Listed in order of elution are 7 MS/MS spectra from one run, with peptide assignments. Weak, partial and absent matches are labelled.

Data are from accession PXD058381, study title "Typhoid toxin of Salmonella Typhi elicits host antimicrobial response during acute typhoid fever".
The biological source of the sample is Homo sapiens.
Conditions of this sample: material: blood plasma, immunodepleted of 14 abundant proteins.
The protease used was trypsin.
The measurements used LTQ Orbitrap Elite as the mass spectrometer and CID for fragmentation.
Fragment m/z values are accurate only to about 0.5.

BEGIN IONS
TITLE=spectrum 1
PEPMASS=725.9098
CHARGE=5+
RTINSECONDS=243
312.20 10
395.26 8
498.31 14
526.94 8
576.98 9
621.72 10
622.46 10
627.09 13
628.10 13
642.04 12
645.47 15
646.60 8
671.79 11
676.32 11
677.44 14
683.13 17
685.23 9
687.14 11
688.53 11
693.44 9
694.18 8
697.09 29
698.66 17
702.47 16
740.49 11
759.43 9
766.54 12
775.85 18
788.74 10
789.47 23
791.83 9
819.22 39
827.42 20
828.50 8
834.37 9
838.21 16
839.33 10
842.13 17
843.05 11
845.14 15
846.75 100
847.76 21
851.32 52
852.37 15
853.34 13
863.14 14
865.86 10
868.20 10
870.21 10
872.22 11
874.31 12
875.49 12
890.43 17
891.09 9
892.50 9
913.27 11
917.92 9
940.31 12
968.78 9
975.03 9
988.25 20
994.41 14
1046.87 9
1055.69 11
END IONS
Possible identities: {"SHQSSYGQHGSGSSQSSGYGQHGSSSGQTSGFGQ(deam)HR with an M+1 precursor": "very likely"}
Share of listed intensity explained: 14%; Bond coverage: 8 of 35
Fragment annotation: y7 = 789.47 | y8 = 890.43 | y6 = 702.47 | y5 = 645.47 | y4 = 498.31 | b9-H2O or b31+++ = 994.41 | y21++ = 1055.69 | y2 = 312.20 | y19++ = 968.78 | y5 iso1 = 646.60

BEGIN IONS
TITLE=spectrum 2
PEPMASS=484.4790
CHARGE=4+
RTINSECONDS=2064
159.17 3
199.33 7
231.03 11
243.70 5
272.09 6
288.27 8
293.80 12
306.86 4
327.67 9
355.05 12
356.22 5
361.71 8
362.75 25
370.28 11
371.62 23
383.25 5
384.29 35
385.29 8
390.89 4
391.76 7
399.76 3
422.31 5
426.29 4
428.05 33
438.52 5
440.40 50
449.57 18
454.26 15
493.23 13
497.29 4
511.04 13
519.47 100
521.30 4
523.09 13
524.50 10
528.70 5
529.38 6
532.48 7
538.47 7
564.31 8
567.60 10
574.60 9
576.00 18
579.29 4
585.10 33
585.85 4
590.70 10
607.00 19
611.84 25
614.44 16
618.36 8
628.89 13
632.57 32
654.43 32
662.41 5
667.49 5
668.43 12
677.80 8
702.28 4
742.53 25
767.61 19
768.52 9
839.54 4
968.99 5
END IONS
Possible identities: {"HTASAWLMSAPNSGPHN(deam)R": "likely", "HTASAWLMSAPN(deam)SGPHNR": "long shot"}
The peaks do not settle the modification site.
Fragment annotation (top candidate): y10++ = 519.47 | y8++ or a5 = 440.40 | b7++ = 384.29 | y12+++ = 428.05 | y11++ = 585.10 | y12-H2O++ = 632.57 | b6 = 654.43 | b7 = 767.61 | y11-H2O++ = 576.00 | b9++ = 493.23 | y6 = 668.43 | y4 = 524.50 | b6++ = 327.67 | b7 iso1 = 768.52 | b13++ = 677.80 | y5-NH3 = 564.31 | b4++ = 199.33 | y7++ = 391.76 | Imm-W = 159.17

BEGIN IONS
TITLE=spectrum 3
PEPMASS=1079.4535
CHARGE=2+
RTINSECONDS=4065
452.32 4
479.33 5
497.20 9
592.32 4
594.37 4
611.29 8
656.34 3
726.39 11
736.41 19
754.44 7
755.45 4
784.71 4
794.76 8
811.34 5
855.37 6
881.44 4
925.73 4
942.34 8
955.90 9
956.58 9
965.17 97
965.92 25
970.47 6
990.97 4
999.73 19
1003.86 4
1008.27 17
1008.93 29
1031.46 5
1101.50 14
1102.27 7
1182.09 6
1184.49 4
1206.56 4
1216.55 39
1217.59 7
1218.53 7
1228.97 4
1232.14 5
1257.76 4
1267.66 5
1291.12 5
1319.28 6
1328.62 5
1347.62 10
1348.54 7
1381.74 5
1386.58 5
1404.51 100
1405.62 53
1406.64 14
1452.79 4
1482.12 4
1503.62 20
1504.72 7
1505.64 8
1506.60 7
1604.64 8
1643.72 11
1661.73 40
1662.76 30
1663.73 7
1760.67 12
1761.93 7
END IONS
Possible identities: {"AASPAVGTVGMDMDEDDDFSK": "near certain"}
Mass error: +2.1 ppm; Share of listed intensity explained: 65%; Bond coverage: 13 of 20
Fragment annotation: y12 = 1404.51 | y18++ = 965.17 | y12 iso1 = 1405.62 | y15 = 1661.73 | y10 = 1216.55 | y13 = 1503.62 | b9-H2O = 736.41 | y19-H2O++ = 999.73 | y9 = 1101.50 | y16 = 1760.67 | y15-H2O = 1643.72 | y6 = 726.39 | y11 = 1347.62 | y18-H2O++ = 955.90 | b6 = 497.20 | y14 = 1604.64 | y5 = 611.29 | y13 iso1 = 1504.72 | y10 iso1 = 1217.59 | b9 = 754.44 | y11 iso1 = 1348.54 | y8 = 970.47 | y7 = 855.37 | y12-H2O = 1386.58 | b9 iso1 = 755.45 | y5-NH3 = 594.37

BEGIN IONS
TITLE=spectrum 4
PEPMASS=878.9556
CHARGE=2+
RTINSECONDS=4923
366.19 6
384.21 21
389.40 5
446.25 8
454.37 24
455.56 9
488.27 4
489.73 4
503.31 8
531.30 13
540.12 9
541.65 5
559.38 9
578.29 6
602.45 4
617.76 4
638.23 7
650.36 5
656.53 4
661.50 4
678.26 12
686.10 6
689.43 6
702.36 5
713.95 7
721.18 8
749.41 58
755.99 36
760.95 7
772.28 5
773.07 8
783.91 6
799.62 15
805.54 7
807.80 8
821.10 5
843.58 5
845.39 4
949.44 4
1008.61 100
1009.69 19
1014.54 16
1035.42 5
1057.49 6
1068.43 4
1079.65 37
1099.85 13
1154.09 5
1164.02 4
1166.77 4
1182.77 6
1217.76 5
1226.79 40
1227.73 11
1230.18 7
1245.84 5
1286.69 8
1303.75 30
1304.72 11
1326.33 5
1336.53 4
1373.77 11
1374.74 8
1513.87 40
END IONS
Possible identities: {"FVHFFAPDNLDPIPK": "near certain"}
Mass error: -1.0 ppm; Share of listed intensity explained: 67%; Bond coverage: 8 of 14
Fragment annotation: y9 = 1008.61 | b6 = 749.41 | y11 = 1226.79 | b13 = 1513.87 | y10 = 1079.65 | y13++ = 755.99 | b11 = 1303.75 | y4 = 454.37 | b3 = 384.21 | y9 iso1 = 1009.69 | b4 = 531.30 | b5 = 678.26 | b11 iso1 = 1304.72 | y12 = 1373.77 | y11 iso1 = 1227.73 | y4 iso1 = 455.56 | y12 iso1 = 1374.74 | b11-NH3 = 1286.69 | a4 = 503.31 | y14++ = 805.54 | b9-H2O = 1057.49 | b3-H2O = 366.19 | a5 = 650.36

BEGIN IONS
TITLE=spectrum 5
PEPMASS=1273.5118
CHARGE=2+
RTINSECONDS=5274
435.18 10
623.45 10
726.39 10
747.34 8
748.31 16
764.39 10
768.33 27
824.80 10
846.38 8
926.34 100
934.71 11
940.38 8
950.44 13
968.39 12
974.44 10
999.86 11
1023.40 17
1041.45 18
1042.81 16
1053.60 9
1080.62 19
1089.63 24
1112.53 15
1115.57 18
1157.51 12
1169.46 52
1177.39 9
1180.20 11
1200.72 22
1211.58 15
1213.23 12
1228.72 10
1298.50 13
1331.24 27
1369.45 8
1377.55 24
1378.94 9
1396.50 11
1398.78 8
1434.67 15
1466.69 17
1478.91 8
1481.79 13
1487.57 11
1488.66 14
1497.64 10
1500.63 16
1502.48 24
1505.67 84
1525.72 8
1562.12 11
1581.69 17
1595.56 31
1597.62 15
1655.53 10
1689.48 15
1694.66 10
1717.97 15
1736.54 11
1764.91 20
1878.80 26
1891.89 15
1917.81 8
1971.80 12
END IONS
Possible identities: {"(fo)-EVVSLTEAC(cam)C(cam)AEGADPDC(cam)YDTR": "toss-up"}
Fragment annotation: y7 = 926.34 | b14 = 1505.67 | y10 = 1169.46 | b7-H2O = 768.33 | b12 = 1377.55 | y8 = 1041.45 | y8-H2O = 1023.40 | b13 = 1434.67 | y9 = 1112.53 | y11 = 1298.50 | b14-H2O = 1487.57 | b10 = 1177.39 | y12 = 1369.45

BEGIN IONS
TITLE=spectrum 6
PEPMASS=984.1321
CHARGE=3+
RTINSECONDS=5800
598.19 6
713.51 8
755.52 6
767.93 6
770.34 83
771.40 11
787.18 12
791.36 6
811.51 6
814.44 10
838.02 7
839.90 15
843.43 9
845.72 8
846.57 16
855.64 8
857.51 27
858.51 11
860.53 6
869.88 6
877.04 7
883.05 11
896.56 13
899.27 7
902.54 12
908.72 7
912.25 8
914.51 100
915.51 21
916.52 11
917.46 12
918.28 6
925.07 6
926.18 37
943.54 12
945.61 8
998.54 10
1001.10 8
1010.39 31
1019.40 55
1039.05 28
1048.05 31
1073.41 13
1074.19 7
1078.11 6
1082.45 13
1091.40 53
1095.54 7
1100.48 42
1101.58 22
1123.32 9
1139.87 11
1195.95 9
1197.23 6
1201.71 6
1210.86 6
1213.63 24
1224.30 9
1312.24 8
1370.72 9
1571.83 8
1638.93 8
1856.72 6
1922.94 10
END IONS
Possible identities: {"FSSHVGGTLGQFYQEVLWGSPAASDD(-h2o)GR": "long shot", "FSSHVGGTLGQFYQEVLWGSPAASD(-h2o)DGR": "long shot", "FSSHVGGTLGQFYQEVLWGSPAAS(-h2o)DDGR": "long shot"}
The peaks do not settle the modification site.
Fragment annotation (top candidate): y10 = 914.51 | y8 = 770.34 | b18++ = 1019.40 | b20++ = 1091.40 | y11 = 1100.48 | b17++ = 926.18 | b18-H2O++ = 1010.39 | y9 = 857.51 | y12 = 1213.63 | y11 iso1 = 1101.58 | y10 iso1 = 915.51 | y10-H2O = 896.56 | b10 = 943.54 | y9 iso1 = 858.51 | b21++ = 1139.87 | y8 iso1 = 771.40 | b15 = 1638.93 | b23++ = 1210.86 | b16-H2O++ = 860.53 | b16++ = 869.88 | y23++ = 1197.23

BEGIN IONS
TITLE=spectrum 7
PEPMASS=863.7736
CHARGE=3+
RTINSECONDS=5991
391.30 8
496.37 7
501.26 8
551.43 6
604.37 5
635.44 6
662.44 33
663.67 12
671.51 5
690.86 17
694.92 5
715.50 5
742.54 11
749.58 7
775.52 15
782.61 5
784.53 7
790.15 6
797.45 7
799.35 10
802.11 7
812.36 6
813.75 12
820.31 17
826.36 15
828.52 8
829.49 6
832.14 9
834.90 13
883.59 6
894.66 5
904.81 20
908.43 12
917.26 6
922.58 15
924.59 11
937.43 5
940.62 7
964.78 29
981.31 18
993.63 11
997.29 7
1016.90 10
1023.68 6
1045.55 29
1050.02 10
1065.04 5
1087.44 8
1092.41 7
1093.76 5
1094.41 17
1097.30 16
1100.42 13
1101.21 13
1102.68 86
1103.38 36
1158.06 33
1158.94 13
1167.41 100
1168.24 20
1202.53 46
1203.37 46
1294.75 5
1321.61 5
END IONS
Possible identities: {"NAAEN(deam)GAIQNLIKEEAFLGITDEK": "likely", "NAAENGAIQN(deam)LIKEEAFLGITDEK": "long shot"}
The peaks do not settle the modification site.
Fragment annotation (top candidate): y21++ = 1167.41 | y20++ = 1102.68 | y22++ = 1202.53 | b22++ = 1158.06 | y6 = 662.44 | b18++ = 964.78 | y19++ = 1045.55 | y17++ = 981.31 | y8 = 922.58 | y7 = 775.52 | b21++ = 1100.42 | b16++ = 834.90 | b17++ = 908.43 | y16++ = 924.59 | b8 = 742.54 | y9 = 993.63 | b15++ = 799.35 | y18++ = 1016.90 | b20++ = 1050.02 | b5 = 501.26 | y3 = 391.30 | b15-H2O++ = 790.15 | y20-H2O++ = 1093.76